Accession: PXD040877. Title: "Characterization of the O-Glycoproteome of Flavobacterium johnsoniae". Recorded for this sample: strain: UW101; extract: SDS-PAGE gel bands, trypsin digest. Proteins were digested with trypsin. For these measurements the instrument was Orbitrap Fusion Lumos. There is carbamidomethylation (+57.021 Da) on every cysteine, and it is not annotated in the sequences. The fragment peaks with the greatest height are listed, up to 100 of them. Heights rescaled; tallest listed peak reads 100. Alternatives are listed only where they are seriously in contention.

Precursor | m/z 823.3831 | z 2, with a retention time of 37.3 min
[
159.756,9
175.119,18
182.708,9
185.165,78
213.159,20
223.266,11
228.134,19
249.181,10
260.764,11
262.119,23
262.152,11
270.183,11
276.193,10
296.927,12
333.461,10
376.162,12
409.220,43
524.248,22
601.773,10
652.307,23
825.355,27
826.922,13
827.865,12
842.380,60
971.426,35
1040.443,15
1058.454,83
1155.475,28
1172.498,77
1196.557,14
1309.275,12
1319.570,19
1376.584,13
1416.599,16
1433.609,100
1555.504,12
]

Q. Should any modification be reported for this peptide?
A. Modified: yes (oxidation to kynurenine on W9).

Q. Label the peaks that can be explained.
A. 175.119 y1 +R | 262.152 y2 +S | 409.220 y3 +F | 524.248 y4 +D | 652.307 y5 +Q | 842.380 y6 +W[Trp->Kynurenin] | 971.426 y7 +E | 1058.454 y8 +S | 1172.498 y9 +N | 1319.570 y10 +F | 1376.584 y11 +G | 1433.609 y12 +G | 213.159 b2 +VL | 270.183 b3 +G | 825.355 y6-NH3 | 1040.443 y8-H2O | 1155.475 y9-NH3 | 185.165 a2 | 228.134 internal-LGG | 262.119 internal-FN | 376.162 internal-GGFN

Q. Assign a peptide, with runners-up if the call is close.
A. VLGGFNSEW[Trp->Kynurenin]QDFSR 90%

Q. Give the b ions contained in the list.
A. b2 and b3.

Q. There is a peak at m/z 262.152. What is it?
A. At m/z 262.152: y2, corresponding to the last 2 residues (SR), charge 1+.